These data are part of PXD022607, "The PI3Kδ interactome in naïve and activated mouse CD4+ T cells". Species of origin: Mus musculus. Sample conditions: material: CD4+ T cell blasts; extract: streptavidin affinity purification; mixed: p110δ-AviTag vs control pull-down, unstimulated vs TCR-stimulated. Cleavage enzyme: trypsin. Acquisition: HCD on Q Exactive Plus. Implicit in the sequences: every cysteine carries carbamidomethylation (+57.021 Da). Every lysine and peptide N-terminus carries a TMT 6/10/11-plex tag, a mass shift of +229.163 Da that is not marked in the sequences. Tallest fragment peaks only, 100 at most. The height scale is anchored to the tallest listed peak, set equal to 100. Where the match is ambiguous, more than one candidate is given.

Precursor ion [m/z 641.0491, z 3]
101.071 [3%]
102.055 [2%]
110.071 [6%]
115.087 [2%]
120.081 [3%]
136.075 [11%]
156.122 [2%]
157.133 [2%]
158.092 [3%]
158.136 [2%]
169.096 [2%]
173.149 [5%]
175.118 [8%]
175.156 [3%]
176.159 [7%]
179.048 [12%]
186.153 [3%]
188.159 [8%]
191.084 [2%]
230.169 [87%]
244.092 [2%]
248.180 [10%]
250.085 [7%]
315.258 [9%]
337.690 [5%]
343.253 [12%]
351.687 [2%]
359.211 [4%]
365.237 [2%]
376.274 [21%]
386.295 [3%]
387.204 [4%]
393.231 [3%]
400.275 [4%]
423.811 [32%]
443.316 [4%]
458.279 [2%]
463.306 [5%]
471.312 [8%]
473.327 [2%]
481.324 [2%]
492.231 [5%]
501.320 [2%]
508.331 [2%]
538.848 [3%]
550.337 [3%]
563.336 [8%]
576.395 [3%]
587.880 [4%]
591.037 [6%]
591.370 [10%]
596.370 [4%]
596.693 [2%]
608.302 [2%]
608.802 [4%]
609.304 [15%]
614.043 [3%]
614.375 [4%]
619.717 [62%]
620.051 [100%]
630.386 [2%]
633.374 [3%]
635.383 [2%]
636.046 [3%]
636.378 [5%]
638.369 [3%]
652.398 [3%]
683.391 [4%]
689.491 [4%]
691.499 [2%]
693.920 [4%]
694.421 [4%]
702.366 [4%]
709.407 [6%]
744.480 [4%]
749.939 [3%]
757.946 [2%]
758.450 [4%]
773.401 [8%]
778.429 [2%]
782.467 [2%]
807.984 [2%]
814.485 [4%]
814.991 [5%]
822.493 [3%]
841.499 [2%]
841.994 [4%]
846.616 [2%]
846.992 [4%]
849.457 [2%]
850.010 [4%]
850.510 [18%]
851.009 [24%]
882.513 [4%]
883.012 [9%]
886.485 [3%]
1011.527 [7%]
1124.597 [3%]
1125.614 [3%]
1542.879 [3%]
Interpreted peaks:
101.071 immonium Q
102.055 immonium E
230.169 intact tag
315.258 a1
343.253 b1
376.274 y1
423.811 y3²⁺
443.316 a2
471.312 b2
481.324 y4²⁺
587.880 y6²⁺
619.717 p-CH4SO³⁺
620.051 p-CH4SO³⁺ isotope
652.398 y7²⁺
683.391 b4-CH4SO
846.616 y3
1011.527 b7-CH4SO
Peptide call: LQM[+15.9949]EVNDIKK
Estimated confidence: probable
Modified residues: oxidation on M3; Formula: C76[13C]12H152N17[15N]3O24S; Calculated monoisotopic mass: 1920.1323 Da; Precursor mass error: -3.5 ppm; Explained intensity: 49%; Species: Mus musculus; Measured neutral mass: 1920.125 Da; Stretches of unproven order: V5-N6, I8-K9